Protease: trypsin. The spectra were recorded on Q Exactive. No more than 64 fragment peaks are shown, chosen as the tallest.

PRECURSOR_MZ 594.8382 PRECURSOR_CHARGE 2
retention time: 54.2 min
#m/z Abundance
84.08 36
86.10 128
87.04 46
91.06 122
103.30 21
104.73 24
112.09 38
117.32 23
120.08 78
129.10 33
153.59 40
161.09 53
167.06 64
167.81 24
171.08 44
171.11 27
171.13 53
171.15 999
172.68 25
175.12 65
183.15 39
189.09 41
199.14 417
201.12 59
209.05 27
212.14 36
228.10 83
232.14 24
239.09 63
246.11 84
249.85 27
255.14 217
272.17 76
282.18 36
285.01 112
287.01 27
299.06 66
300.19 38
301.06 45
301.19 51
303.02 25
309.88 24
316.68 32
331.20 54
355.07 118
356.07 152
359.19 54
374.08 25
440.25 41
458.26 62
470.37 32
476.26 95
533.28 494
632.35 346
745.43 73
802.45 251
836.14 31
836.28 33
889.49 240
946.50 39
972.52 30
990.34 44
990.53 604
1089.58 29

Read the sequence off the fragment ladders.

Charge 2+ and m/z 594.8382 put the neutral mass of the precursor at 1187.662 Da.

y series, reading in from the C-terminus, initial value water plus a proton (19.018):
y1 175.12: +156.10 = R
y2 272.17: +97.05 = P
y4 476.26: +204.09 = possibly F + G (order not shown)
y5 533.28: +57.02 = G
y6 632.35: +99.07 = V
y7 745.43: +113.08 = L/I
y8 802.45: +57.02 = G
y9 889.49: +87.04 = S
y10 990.53: +101.04 = T
Mass difference, last y ion to MH+: 198.14 = a gap consistent with V + V

The b-ion series, read from the N-terminus, with a start of 1.007 (one proton):
b2 199.14: +198.13 = a gap consistent with V + V
b3 300.19: +101.05 = T

Partial sequence: <gap 198.13>TSGLVG<gap 204.09>PR. L stands for leucine or isoleucine, which have the same mass.

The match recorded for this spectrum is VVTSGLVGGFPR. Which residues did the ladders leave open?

The gap of 198.13 is VV, calculated 198.137.
The gap of 204.09 is GF, calculated 204.090.
The whole peptide comes to 1187.666 Da, against 1187.662 measured.

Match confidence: 99%
Assigned peaks: L/I immonium 86.10 | R-NH3 immonium 112.09 | F immonium 120.08 | TS-CO internal 161.09 | TS-H2O internal 171.08 | GL internal 171.11 | a2 171.15 | y1 175.12 | TS internal 189.09 | b2 199.14 | VT internal 201.12 | TSG-H2O internal 228.10 | TSG internal 246.11 | y2-NH3 255.14 | y2 272.17 | b3-H2O 282.18 | b3 300.19 | y6^2 316.68 | TSGL internal 359.19 | y4 476.26 | y5 533.28 | y6 632.35 | y7 745.43 | y8 802.45 | y9 889.49 | y10-H2O 972.52 | y10 990.53